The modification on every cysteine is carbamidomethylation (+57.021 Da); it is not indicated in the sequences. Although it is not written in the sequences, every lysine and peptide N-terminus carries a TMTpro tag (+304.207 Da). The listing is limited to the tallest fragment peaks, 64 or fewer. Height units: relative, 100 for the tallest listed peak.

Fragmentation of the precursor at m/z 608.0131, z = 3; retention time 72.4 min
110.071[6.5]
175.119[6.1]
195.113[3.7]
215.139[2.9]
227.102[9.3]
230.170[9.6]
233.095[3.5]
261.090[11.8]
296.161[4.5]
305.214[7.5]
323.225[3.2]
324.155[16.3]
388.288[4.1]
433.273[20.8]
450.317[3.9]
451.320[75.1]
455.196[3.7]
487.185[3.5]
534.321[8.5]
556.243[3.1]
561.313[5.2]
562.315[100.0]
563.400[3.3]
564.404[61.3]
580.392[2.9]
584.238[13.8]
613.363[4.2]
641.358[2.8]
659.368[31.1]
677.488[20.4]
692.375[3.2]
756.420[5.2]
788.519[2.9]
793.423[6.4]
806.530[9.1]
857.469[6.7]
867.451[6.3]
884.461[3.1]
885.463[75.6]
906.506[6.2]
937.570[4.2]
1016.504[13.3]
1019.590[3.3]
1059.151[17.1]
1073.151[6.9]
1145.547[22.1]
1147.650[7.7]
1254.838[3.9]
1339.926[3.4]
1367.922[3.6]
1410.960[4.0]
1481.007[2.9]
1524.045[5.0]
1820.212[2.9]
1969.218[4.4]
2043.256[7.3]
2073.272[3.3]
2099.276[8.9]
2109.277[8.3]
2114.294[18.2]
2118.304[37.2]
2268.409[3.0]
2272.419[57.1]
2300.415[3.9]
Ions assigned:
451.320	y1 +K
564.404	y2 +L
677.488	y3 +L
806.530	y4 +E
937.570	y5 +M
433.273	b1 +Q
562.315	b2 +E
659.368	b3 +P
756.420	b4 +P
885.463	b5 +E
1016.504	b6 +M
1145.547	b7 +E
788.519	y4-H2O
641.358	b3-H2O
867.451	b5-H2O
534.321	a2
857.469	a5
195.113	internal-PP
227.102	internal-EP
233.095	internal-EM-CO
261.090	internal-EM
324.155	internal-EPP
455.196	internal-PPEM
487.185	internal-PEME
584.238	internal-PPEME
305.214	cleaved tag
Best hit: QEPPEMELLK
P(correct): 99%
Next best: nothing close
Chemical formula: C69[13C]14H138N14[15N]4O24S; Precursor mass error: -1.6 ppm; Taxon: Rattus norvegicus; Precursor neutral mass: 1821.017 Da; Residues whose order the peaks leave open: none

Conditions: The sample is from Rattus norvegicus. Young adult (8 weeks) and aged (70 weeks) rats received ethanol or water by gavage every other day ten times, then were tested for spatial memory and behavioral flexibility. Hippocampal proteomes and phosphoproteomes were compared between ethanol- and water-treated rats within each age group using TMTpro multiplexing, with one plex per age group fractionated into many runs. Conditions of this sample: material: hippocampus; time: young adult (8 weeks old at start); tmt mix: ethanol gavage and water gavage rats; fraction: 19. The peptides result from digestion with trypsin. Source instrument: Q Exactive HF.